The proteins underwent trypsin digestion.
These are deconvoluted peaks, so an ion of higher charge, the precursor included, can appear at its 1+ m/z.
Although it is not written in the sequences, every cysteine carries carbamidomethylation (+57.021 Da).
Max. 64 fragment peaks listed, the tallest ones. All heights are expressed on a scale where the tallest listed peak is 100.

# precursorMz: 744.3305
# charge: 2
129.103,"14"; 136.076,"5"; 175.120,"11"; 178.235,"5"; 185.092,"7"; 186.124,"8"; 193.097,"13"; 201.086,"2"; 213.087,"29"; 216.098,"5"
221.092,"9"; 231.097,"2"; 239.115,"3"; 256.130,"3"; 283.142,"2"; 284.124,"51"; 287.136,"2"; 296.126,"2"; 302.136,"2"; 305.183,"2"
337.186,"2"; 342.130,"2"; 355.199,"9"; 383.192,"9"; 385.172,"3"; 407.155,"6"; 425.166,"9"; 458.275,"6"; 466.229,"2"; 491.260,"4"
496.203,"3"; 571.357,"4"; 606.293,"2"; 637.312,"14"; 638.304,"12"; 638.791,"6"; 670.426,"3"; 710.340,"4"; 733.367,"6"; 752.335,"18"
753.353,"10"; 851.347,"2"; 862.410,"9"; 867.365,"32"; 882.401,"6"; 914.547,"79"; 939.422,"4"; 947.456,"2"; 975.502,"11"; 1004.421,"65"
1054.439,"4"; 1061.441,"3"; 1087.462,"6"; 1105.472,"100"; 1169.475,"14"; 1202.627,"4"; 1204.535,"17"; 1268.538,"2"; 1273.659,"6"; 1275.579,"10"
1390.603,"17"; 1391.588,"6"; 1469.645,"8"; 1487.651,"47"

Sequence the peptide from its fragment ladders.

The precursor, m/z 744.3305 with charge state 2+, has neutral mass 1486.646 Da.

For the y series, read from the C-terminus and start from water plus a proton (19.018):
y1 175.120: +156.102 = R
y? 637.312: +462.192 = a gap (residues unknown)
y? 752.335: +115.023 = D
y? 867.365: +115.030 = D
y? 1004.421: +137.056 = H
y? 1105.472: +101.051 = T
y? 1204.535: +99.063 = V
y? 1275.579: +71.044 = A
y? 1390.603: +115.024 = D
From the final y ion to the full peptide (MH+): 97.05 = P

In the b series, reading runs from the N-terminus and begins at a proton (1.007):
b2 213.087: +212.080 = possibly D + P
b3 284.124: +71.037 = A
b4 383.192: +99.068 = V
b? 851.347: +468.155 = a gap (residues unknown)

Together the steps give PDAVTHDD[462.192 Da]R, with each open stretch written as its mass.

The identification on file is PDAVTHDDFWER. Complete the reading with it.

- FWE: calculated 462.190, observed 462.192
The whole peptide comes to 1486.648 Da, against 1486.646 measured.

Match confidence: high
What each peak is: y1 at 175.120, y4 at 637.312, y5 at 752.335, y6 at 867.365, y7 at 1004.421, y8 at 1105.472, y9 at 1204.535, y10 at 1275.579, y11 at 1390.603, b2 at 213.087, b3 at 284.124, b4 at 383.192, b8 at 851.347, y2-NH3 at 287.136, y8-H2O at 1087.462, b5-H2O at 466.229, a2 at 185.092, a3 at 256.130, a4 at 355.199, precursor at 1487.651, internal TH at 239.115